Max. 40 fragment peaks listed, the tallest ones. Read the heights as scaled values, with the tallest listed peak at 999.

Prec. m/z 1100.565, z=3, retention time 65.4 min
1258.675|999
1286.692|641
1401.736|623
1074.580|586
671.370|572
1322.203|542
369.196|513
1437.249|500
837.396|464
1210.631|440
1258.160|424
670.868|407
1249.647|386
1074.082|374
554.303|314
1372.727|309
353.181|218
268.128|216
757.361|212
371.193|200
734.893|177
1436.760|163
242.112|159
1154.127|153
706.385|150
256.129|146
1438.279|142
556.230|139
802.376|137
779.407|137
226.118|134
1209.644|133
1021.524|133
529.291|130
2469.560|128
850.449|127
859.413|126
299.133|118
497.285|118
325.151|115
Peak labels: 529.291 [y10^2] | 670.868 [y13^2 +P[+15.9949]GI] | 706.385 [y14^2 +A] | 734.893 [y15^2 +G] | 1074.082 [y22^2] | 1209.644 [y25^2 +P[+15.9949]GT] | 1258.160 [y26^2 +P] | 1286.692 [y27^2 +G] | 1322.203 [y28^2 +A] | 1372.727 [y29^2 +T] | 1436.760 [y31^2 +AG] | 242.112 [b3 +GPS] | 299.133 [b4 +G] | 556.230 [b7 +EAG] | 757.361 [y7-NH3] | 1210.631 [y12-NH3] | 1249.647 [y26-NH3^2] | 226.118 [internal PQ] | 268.128 [internal GPP[+15.9949]] | 325.151 [internal GPP[+15.9949]G] | 371.193 [internal LP[+15.9949]GS] | 671.370 [y13^2 M+1] | 1074.580 [y22^2 M+1]
Best hit: GPSGEAGTAGPP[+15.9949]GTP[+15.9949]GPQGLLGAP[+15.9949]GILGLP[+15.9949]GSRGER
Match confidence: very low, 35%
Runners-up: n/a
Measured neutral mass: 3298.673 Da

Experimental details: The sample analysed here came from Homo sapiens. Sample conditions: material: skin, hip; extract: insoluble ECM fraction (CNBr digest). Cleavage enzyme: trypsin. Fragmentation was carried out by HCD, with LTQ Orbitrap Velos as the instrument.